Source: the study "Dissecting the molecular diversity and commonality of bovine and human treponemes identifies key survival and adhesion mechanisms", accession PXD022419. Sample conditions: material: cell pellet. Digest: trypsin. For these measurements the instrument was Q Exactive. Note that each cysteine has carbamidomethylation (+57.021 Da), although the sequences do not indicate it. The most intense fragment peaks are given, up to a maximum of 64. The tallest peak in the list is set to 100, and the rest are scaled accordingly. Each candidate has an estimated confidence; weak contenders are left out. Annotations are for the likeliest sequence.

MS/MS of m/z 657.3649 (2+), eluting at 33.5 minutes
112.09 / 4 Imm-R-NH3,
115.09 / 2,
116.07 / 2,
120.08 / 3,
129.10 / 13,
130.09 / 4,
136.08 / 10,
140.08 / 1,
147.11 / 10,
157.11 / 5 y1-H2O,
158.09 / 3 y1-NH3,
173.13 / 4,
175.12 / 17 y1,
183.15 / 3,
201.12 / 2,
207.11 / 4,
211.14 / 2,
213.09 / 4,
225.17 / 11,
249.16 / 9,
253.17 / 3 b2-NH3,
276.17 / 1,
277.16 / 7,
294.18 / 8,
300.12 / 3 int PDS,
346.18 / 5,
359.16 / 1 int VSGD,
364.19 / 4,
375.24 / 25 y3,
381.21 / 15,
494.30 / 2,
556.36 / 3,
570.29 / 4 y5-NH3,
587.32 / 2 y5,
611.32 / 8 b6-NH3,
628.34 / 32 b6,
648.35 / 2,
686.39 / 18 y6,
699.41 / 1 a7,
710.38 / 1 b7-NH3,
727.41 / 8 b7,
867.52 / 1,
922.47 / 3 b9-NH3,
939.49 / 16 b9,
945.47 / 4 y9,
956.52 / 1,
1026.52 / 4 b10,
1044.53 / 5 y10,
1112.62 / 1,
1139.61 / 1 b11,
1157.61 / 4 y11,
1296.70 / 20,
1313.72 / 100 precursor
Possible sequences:
- RIVSGDVPDSLR [99%]
Mods: none
Calculated mass: 1312.7099 Da
Precursor error: +4.1 ppm
Matched intensity: 64%
Bonds covered: 8 of 11
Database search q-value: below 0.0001
From protein: Chaperone protein ClpB (clpB, A0AA87TF51)
Protein positions: 222-233
Order taken from the database: S4-D6, P8-D9